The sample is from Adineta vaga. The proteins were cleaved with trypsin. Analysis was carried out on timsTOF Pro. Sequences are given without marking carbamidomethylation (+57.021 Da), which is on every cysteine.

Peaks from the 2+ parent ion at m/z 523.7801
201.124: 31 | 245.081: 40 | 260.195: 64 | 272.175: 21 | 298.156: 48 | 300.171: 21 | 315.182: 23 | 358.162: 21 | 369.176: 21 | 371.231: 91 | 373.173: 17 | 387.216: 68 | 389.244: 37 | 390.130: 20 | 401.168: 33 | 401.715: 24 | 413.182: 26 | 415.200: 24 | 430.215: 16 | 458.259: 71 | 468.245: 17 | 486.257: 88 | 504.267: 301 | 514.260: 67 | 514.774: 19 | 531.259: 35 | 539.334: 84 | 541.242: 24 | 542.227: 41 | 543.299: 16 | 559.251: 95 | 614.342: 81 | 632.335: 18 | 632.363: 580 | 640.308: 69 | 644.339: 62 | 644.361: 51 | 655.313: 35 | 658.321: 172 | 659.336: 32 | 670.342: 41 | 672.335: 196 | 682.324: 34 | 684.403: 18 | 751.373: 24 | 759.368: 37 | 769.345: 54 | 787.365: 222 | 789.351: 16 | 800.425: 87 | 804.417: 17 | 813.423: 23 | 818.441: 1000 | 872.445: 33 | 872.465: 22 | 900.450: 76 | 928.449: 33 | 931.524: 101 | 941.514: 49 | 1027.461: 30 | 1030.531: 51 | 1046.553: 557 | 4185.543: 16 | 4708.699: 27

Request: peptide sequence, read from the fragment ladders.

With m/z 523.7801 and charge 2+, the precursor has a neutral mass of 1045.546 Da.

y series from the C-terminal end, starting value H2O + H+ (19.018):
y2 260.195: +241.177 = possibly K + L/I
y3 389.244: +129.049 = E
y4 504.267: +115.023 = D
y5 632.363: +128.096 = K
y6 818.441: +186.078 = W
y7 931.524: +113.083 = L/I
Intact peptide (MH+) less the final y ion: 115.03 = D

b ladder (N-terminus first), start = proton (1.007):
b? 415.200: +414.193 = a gap that this step does not resolve
b? 543.299: +128.099 = K
b? 658.321: +115.022 = D
b? 787.365: +129.044 = E
b? 900.450: +113.085 = L/I
Going from the last b ion to the whole peptide (MH+ minus water): 128.09 = K

The spectrum matches DLWKDELK, whose calculated mass is 1045.544 Da. The masses do not tell L from I, so that choice is not read from the ladders.

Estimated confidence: firm, 99%
Annotation: 818.44 -> y(6), 632.36 -> y(5), 1046.55 -> prec, 504.27 -> y(4), 787.37 -> b(6), 658.32 -> b(5), 931.52 -> y(7), 559.25 -> internal WKDE, 371.23 -> y(3)-H2O, 486.26 -> y(4)-H2O, 800.43 -> y(6)-H2O, 900.45 -> b(7), 640.31 -> b(5)-H2O, 260.20 -> y(2), 769.35 -> b(6)-H2O, 389.24 -> y(3), 759.37 -> a(6), 201.12 -> a(2), 415.20 -> b(3), 315.18 -> internal WK, 300.17 -> internal LW, 358.16 -> internal DEL, 272.18 -> internal LW-CO, 514.77 -> prec-H2O²⁺, 373.17 -> internal KDE, 543.30 -> b(4)